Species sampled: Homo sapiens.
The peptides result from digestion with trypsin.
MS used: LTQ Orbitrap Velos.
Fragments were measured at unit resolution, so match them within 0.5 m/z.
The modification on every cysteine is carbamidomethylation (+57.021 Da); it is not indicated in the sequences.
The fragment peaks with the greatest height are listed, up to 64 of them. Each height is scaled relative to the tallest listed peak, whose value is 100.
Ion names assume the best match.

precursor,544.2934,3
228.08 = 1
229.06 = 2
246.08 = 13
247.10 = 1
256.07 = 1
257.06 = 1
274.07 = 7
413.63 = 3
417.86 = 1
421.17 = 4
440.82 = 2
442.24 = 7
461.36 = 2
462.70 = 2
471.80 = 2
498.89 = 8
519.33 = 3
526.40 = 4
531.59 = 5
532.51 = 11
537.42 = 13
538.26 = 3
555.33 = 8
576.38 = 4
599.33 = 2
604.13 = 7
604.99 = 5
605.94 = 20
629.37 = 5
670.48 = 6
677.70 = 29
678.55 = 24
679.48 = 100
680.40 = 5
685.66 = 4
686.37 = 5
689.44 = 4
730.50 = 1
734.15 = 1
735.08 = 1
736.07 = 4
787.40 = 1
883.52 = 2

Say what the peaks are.
a2	246.08
b2	274.07
b3	421.17
y7(2+)	442.24
y3	461.36
b8(2+)	471.80
y8(2+)	498.89
y9(2+)	555.33
y4	576.38
y10(2+)	605.94
y11(2+)	679.48
y5	689.44
y12(2+)	736.07
y7	883.52

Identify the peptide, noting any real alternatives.
CLFTLLGHLDYIR(+10) (prob. 99%)

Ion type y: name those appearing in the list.
y3, y4, y5, y7, y8, y9, y10, y11 and y12.

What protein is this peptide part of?
Coatomer subunit alpha (COPA, P53621), residues 85 to 97.

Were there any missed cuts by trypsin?
The peptide contains none.